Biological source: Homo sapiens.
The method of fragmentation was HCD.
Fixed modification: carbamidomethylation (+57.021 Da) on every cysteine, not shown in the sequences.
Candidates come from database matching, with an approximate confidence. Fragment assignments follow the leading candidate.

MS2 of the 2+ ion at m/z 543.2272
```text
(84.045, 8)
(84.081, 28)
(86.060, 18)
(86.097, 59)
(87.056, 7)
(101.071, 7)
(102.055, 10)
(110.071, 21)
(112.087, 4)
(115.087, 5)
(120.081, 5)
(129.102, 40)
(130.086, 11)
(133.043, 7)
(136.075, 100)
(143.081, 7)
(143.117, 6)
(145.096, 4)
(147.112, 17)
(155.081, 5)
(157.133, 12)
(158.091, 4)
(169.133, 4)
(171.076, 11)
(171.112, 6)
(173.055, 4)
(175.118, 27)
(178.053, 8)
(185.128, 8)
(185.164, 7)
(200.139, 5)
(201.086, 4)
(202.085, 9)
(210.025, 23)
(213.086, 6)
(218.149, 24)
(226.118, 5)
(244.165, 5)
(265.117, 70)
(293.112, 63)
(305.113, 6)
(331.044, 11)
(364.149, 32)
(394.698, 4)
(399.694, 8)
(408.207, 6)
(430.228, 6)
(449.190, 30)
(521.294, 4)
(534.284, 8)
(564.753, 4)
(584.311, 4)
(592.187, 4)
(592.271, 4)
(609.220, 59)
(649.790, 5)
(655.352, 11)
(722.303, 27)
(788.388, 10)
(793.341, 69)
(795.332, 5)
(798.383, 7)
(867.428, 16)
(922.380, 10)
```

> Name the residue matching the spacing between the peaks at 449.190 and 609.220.
It works out to 160.030, which fits cysteine (C) with carbamidomethylation (residue mass 160.031).

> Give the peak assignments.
[(175.12, "y(1)"), (449.19, "y(4)"), (609.22, "y(5)"), (305.11, "y(5)(2+)"), (722.30, "y(6)"), (793.34, "y(7)"), (922.38, "y(8)"), (293.11, "b(2)"), (364.15, "b(3)"), (158.09, "y(1)-17"), (265.12, "a(2)"), (157.13, "int. AL-28"), (185.13, "int. AL"), (201.09, "int. EA"), (84.05, "immonium E-18"), (86.10, "immonium L/I"), (102.06, "immonium E"), (112.09, "immonium R-17"), (133.04, "immonium C(cam)"), (136.08, "immonium Y")]

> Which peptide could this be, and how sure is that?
{"YEALCGGCR": 0.99}